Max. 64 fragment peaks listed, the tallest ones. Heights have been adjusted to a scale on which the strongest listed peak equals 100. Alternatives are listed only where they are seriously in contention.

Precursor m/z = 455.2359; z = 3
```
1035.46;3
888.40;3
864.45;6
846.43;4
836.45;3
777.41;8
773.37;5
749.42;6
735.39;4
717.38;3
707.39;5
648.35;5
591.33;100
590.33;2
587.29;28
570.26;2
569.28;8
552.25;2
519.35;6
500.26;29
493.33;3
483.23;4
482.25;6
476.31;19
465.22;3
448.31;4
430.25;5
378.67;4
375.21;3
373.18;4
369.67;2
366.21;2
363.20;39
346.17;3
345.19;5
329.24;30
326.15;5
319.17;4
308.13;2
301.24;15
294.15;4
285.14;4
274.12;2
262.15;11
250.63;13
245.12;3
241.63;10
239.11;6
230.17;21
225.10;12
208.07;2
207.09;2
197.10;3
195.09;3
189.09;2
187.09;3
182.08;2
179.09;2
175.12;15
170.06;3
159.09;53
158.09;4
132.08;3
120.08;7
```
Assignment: [TMT6plex]-VFDWSHTSR
Est. probability: 99%
Alternative assignments: nothing close
Calculated mass: 1362.6883 Da | Mass error: -1.8 ppm | Matched intensity: 88% | Bonds covered: 8 of 8 | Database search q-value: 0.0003 | Measured neutral mass: 1362.686 Da | Stretches of unproven order: none
Ions assigned: immonium F = 120.08; y1-NH3 = 158.09; immonium W = 159.09; y1 = 175.12; internal TS = 189.09; internal SH-CO = 197.10; internal SH-H2O = 207.09; internal SH = 225.10; cleaved tag = 230.17; internal HT = 239.11; y4-H2O 2+ = 241.63; y2-NH3 = 245.12; y4 2+ = 250.63; y2 = 262.15; internal WS = 274.12; y5-H2O 2+ = 285.14; y5 2+ = 294.15; a1 = 301.24; internal SHT-H2O = 308.13; internal SHT = 326.15; b1 = 329.24; y3-H2O = 345.19; y3-NH3 = 346.17; y3 = 363.20; y6-NH3 2+ = 378.67; a2 = 448.31; b2 = 476.31; y4-H2O = 482.25; y4-NH3 = 483.23; y4 = 500.26; y5-H2O = 569.28; y5-NH3 = 570.26; y5 = 587.29; b3 = 591.33; a4 = 749.42; y6 = 773.37; b4 = 777.41; a5 = 836.45; b5-H2O = 846.43; b5 = 864.45; y7 = 888.40; y8 = 1035.46

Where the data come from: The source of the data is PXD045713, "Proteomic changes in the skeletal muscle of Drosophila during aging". This one is from Drosophila melanogaster. Recorded for this sample: run type: fraction series; strain: w1118; material: thorax (skeletal muscle), male; mixed conditions: age 1 week and 8 weeks; fraction: 4. Enzymatic digestion was performed using trypsin. MS2 spectra: HCD, acquired on Orbitrap Fusion.